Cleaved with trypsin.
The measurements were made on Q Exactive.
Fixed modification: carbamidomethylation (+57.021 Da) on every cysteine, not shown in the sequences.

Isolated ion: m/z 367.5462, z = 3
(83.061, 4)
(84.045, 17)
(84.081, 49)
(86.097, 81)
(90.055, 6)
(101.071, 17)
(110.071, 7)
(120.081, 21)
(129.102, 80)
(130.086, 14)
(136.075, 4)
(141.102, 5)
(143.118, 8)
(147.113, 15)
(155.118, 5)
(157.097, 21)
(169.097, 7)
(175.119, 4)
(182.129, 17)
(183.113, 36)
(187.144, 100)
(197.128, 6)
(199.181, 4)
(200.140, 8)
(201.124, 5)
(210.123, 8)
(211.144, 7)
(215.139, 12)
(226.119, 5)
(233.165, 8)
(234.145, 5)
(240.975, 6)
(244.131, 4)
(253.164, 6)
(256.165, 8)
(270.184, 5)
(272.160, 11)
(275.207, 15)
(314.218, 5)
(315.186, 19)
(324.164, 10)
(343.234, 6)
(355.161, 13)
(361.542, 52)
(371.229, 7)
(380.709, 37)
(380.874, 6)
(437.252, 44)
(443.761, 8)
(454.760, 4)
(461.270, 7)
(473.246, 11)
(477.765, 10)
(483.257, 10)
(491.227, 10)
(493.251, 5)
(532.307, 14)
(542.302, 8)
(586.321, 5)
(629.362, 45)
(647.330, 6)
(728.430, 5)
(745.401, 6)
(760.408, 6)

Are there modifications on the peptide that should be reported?
None.

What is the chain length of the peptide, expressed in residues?
Residue count: 9.

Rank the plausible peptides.
  QVLLRPCSK	0.99

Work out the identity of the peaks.
84.05 [immonium Q-NH3], 84.08 [immonium K-NH3], 86.10 [immonium L/I], 101.07 [a1], 129.10 [y1-H2O], 130.09 [y1-NH3], 147.11 [y1], 200.14 [a2], 210.12 [b2-H2O], 234.15 [y2], 324.16 [y5++], 361.54 [parent-H2O+++], 380.71 [y6++], 437.25 [y7++], 477.77 [b8++], 491.23 [y4], 647.33 [y5], 760.41 [y6]
Another precursor seems to contribute: TLGVVPAADKK [z=3] - 215.14 [b2], 272.16 [b3], 275.21 [y2], 371.23 [b4], 461.27 [y4], 532.31 [y5], 629.36 [y6], 728.43 [y7]